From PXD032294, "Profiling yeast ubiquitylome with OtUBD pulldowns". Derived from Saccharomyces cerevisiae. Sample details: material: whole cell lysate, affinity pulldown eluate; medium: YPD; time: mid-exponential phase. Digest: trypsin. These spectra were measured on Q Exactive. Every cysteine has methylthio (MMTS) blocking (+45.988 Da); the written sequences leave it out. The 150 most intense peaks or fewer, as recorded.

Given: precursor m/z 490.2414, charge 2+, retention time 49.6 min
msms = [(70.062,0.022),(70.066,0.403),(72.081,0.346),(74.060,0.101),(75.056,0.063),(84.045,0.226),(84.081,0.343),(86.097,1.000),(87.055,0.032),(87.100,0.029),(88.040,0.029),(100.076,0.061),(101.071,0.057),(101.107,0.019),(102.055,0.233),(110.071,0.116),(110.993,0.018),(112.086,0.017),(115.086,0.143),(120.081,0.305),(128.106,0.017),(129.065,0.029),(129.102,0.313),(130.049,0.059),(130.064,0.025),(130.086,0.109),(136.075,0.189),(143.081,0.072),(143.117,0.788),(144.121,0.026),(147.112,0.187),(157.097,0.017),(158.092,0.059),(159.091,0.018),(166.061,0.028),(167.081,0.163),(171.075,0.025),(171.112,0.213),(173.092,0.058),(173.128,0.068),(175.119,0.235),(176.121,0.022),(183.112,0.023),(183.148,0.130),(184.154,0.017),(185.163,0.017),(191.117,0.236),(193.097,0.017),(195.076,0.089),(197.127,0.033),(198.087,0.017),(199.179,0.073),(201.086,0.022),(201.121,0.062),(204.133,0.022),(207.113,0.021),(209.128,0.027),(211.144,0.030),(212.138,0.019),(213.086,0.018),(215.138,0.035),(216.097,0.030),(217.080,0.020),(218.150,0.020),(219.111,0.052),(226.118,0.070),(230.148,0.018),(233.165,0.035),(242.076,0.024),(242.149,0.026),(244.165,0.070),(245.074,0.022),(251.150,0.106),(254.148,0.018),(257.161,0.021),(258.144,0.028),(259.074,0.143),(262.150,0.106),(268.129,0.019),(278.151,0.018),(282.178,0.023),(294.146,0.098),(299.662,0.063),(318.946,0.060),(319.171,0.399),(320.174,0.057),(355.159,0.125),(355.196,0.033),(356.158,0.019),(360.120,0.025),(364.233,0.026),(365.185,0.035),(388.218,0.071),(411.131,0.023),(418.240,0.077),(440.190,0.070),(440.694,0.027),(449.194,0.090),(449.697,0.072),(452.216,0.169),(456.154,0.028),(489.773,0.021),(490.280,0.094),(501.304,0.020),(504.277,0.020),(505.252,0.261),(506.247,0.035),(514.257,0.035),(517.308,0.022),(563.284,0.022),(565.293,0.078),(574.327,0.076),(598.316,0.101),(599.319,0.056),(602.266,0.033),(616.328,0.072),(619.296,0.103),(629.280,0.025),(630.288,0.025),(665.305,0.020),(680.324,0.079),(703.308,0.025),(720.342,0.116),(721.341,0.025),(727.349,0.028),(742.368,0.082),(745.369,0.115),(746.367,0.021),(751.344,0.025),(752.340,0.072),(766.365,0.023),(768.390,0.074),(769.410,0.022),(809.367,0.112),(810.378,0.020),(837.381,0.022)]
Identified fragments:
- Imm-E-18, 84.045
- Imm-K-17, 84.081
- Imm-L/I, 86.097
- Imm-L/I 13C, 87.100
- Imm-D, 88.040
- Imm-K, 101.107
- Imm-E, 102.055
- y1-18, 129.102
- y1-17, 130.086
- a2, 143.117
- a2 13C, 144.121
- y1, 147.112
- b2, 171.112
- y2-64, 230.148
- y2, 294.146
- y3, 365.185
- y4-64, 388.218
- y4, 452.216
- y5-64, 501.304
- y5, 565.293
- y6-64, 616.328
- y6, 680.324
- y7-64, 745.369
- y7-64 13C, 746.367
- y7, 809.367
Top hit: GIEDISAM[Oxidation]K, 0.99
Chemical formula: C40H70N10O16S
Calculated monoisotopic mass: 978.4692 Da
Mass error: -1.0 ppm
Intensity explained: 38%
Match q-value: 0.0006
From protein: Ribosomal RNA-processing protein 7 (RRP7, P25368)
Residues: 2-10
Protein's organism: Saccharomyces cerevisiae
Stretches of unproven order: G1-I2